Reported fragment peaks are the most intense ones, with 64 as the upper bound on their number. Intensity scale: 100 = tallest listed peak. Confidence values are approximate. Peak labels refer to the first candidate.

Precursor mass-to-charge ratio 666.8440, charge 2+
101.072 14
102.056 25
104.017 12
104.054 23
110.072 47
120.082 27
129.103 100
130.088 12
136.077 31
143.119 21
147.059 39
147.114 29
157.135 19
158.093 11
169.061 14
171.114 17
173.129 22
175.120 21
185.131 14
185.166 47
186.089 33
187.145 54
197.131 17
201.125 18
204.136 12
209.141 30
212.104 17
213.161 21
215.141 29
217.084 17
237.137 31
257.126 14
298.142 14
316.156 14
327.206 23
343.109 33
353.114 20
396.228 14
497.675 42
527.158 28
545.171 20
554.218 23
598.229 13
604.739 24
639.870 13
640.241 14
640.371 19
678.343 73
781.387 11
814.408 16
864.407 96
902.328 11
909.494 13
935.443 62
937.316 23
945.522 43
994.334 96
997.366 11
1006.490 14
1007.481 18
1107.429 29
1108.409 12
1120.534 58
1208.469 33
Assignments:
y1+ +R 175.12
y5+ 678.34
y7+ +GE 864.41
y8+ +A 935.44
y9+ +A 1006.49
y10+ +N 1120.53
b2+ +LV 213.16
b3+ +N 327.21
y1-NH3+ 158.09
a2+ 185.17
NAA internal 257.13
imm Q 101.07
imm E 102.06
imm M 104.05
imm F 120.08
Top hit: LVNAAGEPFMQR (confidence 0.99)
Theoretical neutral mass: 1331.6656 Da
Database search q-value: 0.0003
Protein: L-aspartate oxidase (nadB, A0A4P6HL14)
Protein positions: 273-284
Measured neutral mass: 1331.673 Da
Order not fixed by the main ion series: L1-V2, G6-E7, P8-Q11

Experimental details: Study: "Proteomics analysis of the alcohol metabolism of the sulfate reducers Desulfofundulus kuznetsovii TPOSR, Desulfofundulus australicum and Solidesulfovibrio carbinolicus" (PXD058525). Conditions of this sample: material: cells; genotype: wild type; treatment: electron donor: methanol; dose: 20 mM; medium: sulfate basal medium with cobalt and vitamin B12; time: mid-exponential phase. The protease here was trypsin. The instrument was Orbitrap Exploris 480, and the fragmentation method was HCD.